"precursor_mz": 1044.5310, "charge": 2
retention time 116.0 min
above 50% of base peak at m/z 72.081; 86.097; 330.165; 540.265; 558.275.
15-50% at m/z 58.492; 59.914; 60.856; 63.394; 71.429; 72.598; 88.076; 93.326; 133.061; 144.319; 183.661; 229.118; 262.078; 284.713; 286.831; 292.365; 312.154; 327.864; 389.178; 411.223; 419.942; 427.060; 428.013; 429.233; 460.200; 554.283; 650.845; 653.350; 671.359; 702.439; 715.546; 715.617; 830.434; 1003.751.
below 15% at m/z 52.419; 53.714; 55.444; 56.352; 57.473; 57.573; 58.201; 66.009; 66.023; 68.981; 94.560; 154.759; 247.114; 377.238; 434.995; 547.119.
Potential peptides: {"ETVVEIPTTTWNDIGGLDK": "60%"}
Ions assigned: b5 (558.275), Imm-L/I (86.097), Imm-V (72.081), b3 (330.165), b5-H2O (540.265), b3-H2O (312.154), b6 (671.359), int. VE (229.118), b4 (429.233), b4-H2O (411.223), b6-H2O (653.350)

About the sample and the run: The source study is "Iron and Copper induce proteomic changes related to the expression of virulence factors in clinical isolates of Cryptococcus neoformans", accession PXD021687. The sample originates from Cryptococcus neoformans VNI. The sample: strain: clinical isolate 2807 (VNI); material: cytoplasmic protein extract of yeast cells; medium: minimal medium. For digestion, trypsin was used. The experiment used Q Exactive HF as its mass spectrometer.